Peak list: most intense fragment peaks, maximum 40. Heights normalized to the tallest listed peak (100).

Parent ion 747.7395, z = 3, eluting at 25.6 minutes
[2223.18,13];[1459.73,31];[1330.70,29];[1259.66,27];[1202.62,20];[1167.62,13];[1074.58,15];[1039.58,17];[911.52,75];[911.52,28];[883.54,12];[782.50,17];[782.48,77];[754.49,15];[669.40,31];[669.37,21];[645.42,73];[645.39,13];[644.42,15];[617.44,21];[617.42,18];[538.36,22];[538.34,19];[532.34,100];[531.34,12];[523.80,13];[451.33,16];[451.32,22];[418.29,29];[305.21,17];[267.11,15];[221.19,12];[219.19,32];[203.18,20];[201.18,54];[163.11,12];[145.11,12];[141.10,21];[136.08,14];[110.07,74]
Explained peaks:
110.07 → H immonium
136.08 → Y immonium
267.11 → int HE
305.21 → cleaved tag
418.29 → b1
451.32 → y1
532.34 → b2
538.36 → y2
617.44 → a3
645.42 → b3
754.49 → a4
782.48 → b4
911.52 → y5
911.52 → b5
1039.58 → y7
1074.58 → b6
1167.62 → y8
1202.62 → b7
1259.66 → b8
1330.70 → b9
1459.73 → b10
Peptide call: (itraq8)-LNIHEYQGAELMSK(itraq8) - 0.99
PTMs: an iTRAQ 8-plex tag on the N-terminus and an iTRAQ 8-plex tag on K14
Chemical formula: C85[13C]14H161N25[15N]2O29S
Calculated monoisotopic mass: 2240.2085 Da
Intensity explained: 67%
Backbone bonds with an ion: 12 of 13
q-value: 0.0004
Measured neutral mass: 2240.197 Da
Residues the ladder does not order: L11-M12

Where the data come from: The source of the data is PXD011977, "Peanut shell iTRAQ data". Sample origin: Arachis hypogaea. The sample was digested using trypsin. For these measurements the instrument was TripleTOF 5600.